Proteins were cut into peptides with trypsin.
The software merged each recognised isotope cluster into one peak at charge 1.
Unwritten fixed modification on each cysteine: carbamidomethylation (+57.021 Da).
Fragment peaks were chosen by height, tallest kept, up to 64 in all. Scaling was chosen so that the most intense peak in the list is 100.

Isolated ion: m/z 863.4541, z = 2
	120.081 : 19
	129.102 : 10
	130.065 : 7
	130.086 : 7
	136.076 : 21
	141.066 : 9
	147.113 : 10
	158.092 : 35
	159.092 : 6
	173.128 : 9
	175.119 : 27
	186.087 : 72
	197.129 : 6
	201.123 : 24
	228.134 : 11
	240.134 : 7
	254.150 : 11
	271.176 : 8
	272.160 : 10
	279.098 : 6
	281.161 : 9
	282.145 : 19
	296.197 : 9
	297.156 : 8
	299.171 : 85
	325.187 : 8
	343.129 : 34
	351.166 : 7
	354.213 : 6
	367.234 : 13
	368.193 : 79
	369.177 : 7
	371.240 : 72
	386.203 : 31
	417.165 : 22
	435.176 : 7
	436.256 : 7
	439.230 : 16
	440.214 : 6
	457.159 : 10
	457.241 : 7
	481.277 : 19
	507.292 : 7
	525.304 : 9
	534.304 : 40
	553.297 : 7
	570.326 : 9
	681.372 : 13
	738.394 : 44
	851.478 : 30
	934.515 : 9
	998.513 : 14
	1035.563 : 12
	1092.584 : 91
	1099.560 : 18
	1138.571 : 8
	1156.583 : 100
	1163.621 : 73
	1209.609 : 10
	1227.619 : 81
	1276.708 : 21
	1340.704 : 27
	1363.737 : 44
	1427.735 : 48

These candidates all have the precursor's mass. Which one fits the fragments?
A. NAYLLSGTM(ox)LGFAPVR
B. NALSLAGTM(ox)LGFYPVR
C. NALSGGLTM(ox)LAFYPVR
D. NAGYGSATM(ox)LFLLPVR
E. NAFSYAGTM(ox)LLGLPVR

NALSLAGTM(ox)LGFYPVR, candidate B. For the b and y ions, the match counts are 3 for A, 16 for B, 9 for C, 3 for D and 3 for E.

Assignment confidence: high
Fragment matches: [(120.081, "imm F"), (136.076, "imm Y"), (158.092, "a2"), (173.128, "internal LS-CO"), (175.119, "y1"), (186.087, "b2"), (197.129, "internal PV"), (201.123, "internal LS"), (254.150, "internal ALS-H2O"), (271.176, "a3"), (272.160, "internal ALS"), (281.161, "b3-H2O"), (282.145, "b3-NH3"), (299.171, "b3"), (354.213, "y3-NH3"), (368.193, "b4-H2O"), (369.177, "b4-NH3"), (371.240, "y3"), (386.203, "b4"), (481.277, "b5-H2O"), (534.304, "y4"), (553.297, "b6-NH3"), (570.326, "b6"), (681.372, "y5"), (738.394, "y6"), (851.478, "y7"), (934.515, "y8-CH4SO"), (998.513, "y8"), (1035.563, "y9-CH4SO"), (1092.584, "y10-CH4SO"), (1099.560, "y9"), (1138.571, "y10-H2O"), (1156.583, "y10"), (1163.621, "y11-CH4SO"), (1209.609, "y11-H2O"), (1227.619, "y11"), (1276.708, "y12-CH4SO"), (1340.704, "y12"), (1363.737, "y13-CH4SO"), (1427.735, "y13")]